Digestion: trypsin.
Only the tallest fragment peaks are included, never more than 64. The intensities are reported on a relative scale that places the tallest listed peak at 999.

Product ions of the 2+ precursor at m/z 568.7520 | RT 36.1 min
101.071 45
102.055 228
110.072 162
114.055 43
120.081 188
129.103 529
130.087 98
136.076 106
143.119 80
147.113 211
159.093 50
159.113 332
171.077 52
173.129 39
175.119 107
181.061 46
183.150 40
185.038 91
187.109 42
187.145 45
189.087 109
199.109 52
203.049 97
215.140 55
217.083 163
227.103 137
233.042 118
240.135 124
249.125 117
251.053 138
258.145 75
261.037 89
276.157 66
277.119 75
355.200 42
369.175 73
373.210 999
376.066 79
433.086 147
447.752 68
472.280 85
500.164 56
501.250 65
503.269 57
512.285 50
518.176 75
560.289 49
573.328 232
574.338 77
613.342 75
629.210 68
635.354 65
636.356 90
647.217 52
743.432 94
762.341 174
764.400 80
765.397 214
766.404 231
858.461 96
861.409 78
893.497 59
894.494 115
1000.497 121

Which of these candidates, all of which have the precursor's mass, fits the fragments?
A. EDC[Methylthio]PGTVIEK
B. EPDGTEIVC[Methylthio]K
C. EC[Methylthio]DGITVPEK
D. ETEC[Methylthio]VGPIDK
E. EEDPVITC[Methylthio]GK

Choice C (EC[Methylthio]DGITVPEK). b and y ions with a match: 3 for A, 2 for B, 7 for C, 2 for D and 1 for E.

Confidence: very strong, 99%
Interpreted peaks:
| m/z | ion |
|---|---|
| 373.210 | y3 |
| 129.103 | y1-H2O |
| 573.328 | y5 |
| 102.055 | a1 |
| 147.113 | y1 |
| 433.086 | b4-H2O |
| 251.053 | a2 |
| 130.087 | y1-NH3 |
| 858.461 | y8 |
| 743.432 | y7 |
| 261.037 | b2-H2O |
| 472.280 | y4 |
| 376.066 | b3-H2O |
| 258.145 | y2-H2O |
| 276.157 | y2 |
| 647.217 | b6-H2O |
| 355.200 | y3-H2O |